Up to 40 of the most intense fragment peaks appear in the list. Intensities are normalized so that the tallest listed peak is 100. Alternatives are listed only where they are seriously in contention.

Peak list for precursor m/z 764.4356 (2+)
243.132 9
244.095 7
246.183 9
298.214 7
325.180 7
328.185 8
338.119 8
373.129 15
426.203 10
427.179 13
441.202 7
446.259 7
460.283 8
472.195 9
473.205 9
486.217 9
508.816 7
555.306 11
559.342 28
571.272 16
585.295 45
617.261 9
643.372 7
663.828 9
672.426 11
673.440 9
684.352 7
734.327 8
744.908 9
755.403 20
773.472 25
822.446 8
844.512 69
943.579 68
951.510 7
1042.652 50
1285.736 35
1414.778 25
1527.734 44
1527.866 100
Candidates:
* IEGGEVVATLIAEVK 0.99
Mods: none
Formula: C68H118N16O23
Calculated monoisotopic mass: 1526.8556 Da
Precursor error: +0.7 ppm
Share of listed intensity explained: 71%
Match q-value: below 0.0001
Species: Caulobacter vibrioides
Assigned peaks: y2 at 246.183, y4 at 446.259, y5 at 559.342, y6 at 672.426, y7 at 773.472, y8 at 844.512, y9 at 943.579, y10 at 1042.652, y13 at 1285.736, y13++ at 643.372, y14 at 1414.778, b2 at 243.132, b5 at 486.217, b6 at 585.295, b7 at 684.352, b8 at 755.403, b10-H2O at 951.510, precursor at 1527.866, LIA internal at 298.214, EVV internal at 328.185

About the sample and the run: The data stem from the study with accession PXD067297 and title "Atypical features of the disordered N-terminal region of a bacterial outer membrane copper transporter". The sample material stems from Caulobacter vibrioides NA1000. The sample: strain: NA1000; medium: PYE. enzyme=trypsin. The mass spectrometer was timsTOF Pro.